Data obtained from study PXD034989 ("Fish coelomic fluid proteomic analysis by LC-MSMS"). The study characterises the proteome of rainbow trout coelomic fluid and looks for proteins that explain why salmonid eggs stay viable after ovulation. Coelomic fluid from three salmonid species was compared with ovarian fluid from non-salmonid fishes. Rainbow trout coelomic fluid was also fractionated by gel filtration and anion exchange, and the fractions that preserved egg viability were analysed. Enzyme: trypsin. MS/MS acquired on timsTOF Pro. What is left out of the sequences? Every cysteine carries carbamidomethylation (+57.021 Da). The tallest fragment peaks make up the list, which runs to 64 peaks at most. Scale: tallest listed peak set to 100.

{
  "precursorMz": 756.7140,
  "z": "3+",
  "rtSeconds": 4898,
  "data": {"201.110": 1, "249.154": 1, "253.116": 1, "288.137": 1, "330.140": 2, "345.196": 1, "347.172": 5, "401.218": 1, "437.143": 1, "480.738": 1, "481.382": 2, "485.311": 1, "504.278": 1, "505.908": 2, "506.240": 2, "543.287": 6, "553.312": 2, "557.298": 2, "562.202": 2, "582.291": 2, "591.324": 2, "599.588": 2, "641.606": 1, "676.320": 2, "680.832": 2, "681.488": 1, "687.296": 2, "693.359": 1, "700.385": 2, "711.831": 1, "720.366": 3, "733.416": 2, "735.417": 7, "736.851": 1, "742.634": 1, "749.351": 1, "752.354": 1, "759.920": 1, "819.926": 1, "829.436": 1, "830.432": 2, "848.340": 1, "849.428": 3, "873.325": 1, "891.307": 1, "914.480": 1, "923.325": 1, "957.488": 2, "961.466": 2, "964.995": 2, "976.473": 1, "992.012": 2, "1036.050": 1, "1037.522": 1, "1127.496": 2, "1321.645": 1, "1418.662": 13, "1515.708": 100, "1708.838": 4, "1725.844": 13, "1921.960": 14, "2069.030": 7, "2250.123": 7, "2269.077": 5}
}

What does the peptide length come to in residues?
19 residues.

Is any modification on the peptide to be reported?
No.

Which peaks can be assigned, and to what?
1515.708 -> y12 | 1921.960 -> y16 | 1418.662 -> y11 | 1725.844 -> y14 | 735.417 -> b7-H2O | 2069.030 -> y17 | 543.287 -> b5 | 347.172 -> b3 | 1708.838 -> y14-NH3 | 957.488 -> y7 | 700.385 -> y5 | 553.312 -> y4 | 330.140 -> b3-NH3 | 829.436 -> y6 | 749.351 -> y12-H2O 2+

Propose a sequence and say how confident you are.
QAFPVPLPPGCFQEFQHLR (near certain, 99%)

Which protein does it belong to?
Vitellogenin 3, phosvitinless (vtg3, A0A8D0AVM3, Sander lucioperca), residues 1252 to 1270.

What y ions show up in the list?
y4, y5, y6, y7, y11, y12, y14, y16 and y17.